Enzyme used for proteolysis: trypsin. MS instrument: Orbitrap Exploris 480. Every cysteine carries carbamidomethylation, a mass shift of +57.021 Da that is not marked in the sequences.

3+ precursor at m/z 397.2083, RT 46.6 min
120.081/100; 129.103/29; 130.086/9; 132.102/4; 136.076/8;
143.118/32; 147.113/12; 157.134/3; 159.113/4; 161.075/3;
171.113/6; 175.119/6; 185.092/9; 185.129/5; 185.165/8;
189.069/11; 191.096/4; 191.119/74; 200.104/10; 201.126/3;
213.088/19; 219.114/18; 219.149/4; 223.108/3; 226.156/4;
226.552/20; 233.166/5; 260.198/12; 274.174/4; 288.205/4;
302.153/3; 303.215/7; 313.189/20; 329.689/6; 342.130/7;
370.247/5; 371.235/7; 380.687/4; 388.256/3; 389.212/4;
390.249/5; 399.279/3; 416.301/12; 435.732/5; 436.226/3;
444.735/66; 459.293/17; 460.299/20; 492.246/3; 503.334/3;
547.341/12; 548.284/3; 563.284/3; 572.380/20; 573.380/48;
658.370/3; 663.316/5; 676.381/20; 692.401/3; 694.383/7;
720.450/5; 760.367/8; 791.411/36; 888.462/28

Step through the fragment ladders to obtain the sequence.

The uncharged mass of the precursor at m/z 397.2083 (3+) is 1188.603 Da.

The y series goes from the C-terminus, and its starting value is water plus a proton (19.018):
y1 147.113: +128.095 = K
y2 303.215: +156.102 = R
y3 416.301: +113.086 = L/I
y4 547.341: +131.040 = M
y5 676.381: +129.040 = E
y6 791.411: +115.030 = D
y7 888.462: +97.051 = P
Spacing between the final y ion and MH+: 301.15 = an open gap

Take a proton (1.007) as the start and read the b series from the N-terminus:
b2 189.069: +188.062 = a gap that may be G + M, or S + T (this step gives no order)
b3 302.153: +113.084 = L/I

Partial sequence: <188.062>LPDEMLRK. Leu and Ile weigh the same, so both are written L.

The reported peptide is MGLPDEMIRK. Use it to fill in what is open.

188.062 = MG (calculated 188.062)
Calculated mass 1188.600 Da; observed 1188.603 Da.

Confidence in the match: very strong
Ion assignments: y7²⁺ 444.735; y6 791.411; y1-H2O 129.103; y7 888.462; y5 676.381; y4 547.341; y3 416.301; y1 147.113; b2 189.069; y1-NH3 130.086; int PDE 342.130; y2 303.215; y5-H2O²⁺ 329.689; y7-H2O²⁺ 435.732; y4²⁺ 274.174; a2 161.075; y5-H2O 658.370; y7-NH3²⁺ 436.226; b3 302.153